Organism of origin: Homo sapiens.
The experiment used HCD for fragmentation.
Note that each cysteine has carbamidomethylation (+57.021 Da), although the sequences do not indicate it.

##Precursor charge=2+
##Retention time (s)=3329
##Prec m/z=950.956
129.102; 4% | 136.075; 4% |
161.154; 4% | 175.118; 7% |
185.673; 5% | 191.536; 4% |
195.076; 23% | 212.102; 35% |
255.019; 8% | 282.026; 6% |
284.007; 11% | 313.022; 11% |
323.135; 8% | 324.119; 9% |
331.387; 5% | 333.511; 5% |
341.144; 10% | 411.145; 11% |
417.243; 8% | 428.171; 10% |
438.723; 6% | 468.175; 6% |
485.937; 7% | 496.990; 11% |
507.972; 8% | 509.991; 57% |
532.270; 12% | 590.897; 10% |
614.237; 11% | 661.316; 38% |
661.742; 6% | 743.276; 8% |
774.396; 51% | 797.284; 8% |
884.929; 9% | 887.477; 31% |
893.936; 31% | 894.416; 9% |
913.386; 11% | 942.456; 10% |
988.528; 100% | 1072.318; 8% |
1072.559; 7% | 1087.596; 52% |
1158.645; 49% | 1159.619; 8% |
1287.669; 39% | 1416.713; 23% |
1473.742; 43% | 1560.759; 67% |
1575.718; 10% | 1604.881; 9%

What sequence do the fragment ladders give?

Neutral mass 1899.897 Da (precursor m/z 950.956, 2+).

y ions, from the C-terminus, starting at water plus a proton (19.018):
y1 175.118: +156.100 = R
y3 417.243: +242.125 = tentatively E + L/I, or K + N, order unknown
y4 532.270: +115.027 = D
y5 661.316: +129.046 = E
y6 774.396: +113.080 = L/I
y7 887.477: +113.081 = L/I
y8 988.528: +101.051 = T
y9 1087.596: +99.068 = V
y10 1158.645: +71.049 = A
y11 1287.669: +129.024 = E
y12 1416.713: +129.044 = E
y13 1473.742: +57.029 = G
y14 1560.759: +87.017 = S
Between the last y ion and the whole peptide (MH+): 340.15 = a stretch that the mass alone does not identify

b ions read from the N-terminal end; the starting point is a proton (1.007):
b2 212.102: +211.095 = tentatively N + P, order unknown
b3 341.144: +129.042 = E
b4 428.171: +87.027 = S
b? 614.237: +186.066 = tentatively W, or A + D, or E + G, order unknown
b? 743.276: +129.039 = E
b? 913.386: +170.110 = tentatively A + V, or G + L/I, order unknown

These steps get as far as <gap 211.095>ESGEEAVTLLED<gap 242.125>R, leaving the gaps open. Any L could be I.

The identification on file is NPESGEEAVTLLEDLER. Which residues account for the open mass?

NP accounts for the 211.095 gap (calc. 211.096).
LE accounts for the 242.125 gap (calc. 242.127).
Calculated mass 1899.906 Da; observed 1899.897 Da.

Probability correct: 99%
Explained peaks:
mz,ion
175.118,y1+
195.076,b2-NH3+
212.102,b2+
323.135,b3-H2O+
324.119,b3-NH3+
341.144,b3+
411.145,b4-NH3+
417.243,y3+
428.171,b4+
468.175,b5-NH3+
532.270,y4+
614.237,b6+
661.316,y5+
743.276,b7+
774.396,y6+
797.284,b8-NH3+
884.929,y16-H2O++
887.477,y7+
893.936,y16++
913.386,b9+
942.456,parent-NH3++
988.528,y8+
1087.596,y9+
1158.645,y10+
1287.669,y11+
1416.713,y12+
1473.742,y13+
1560.759,y14+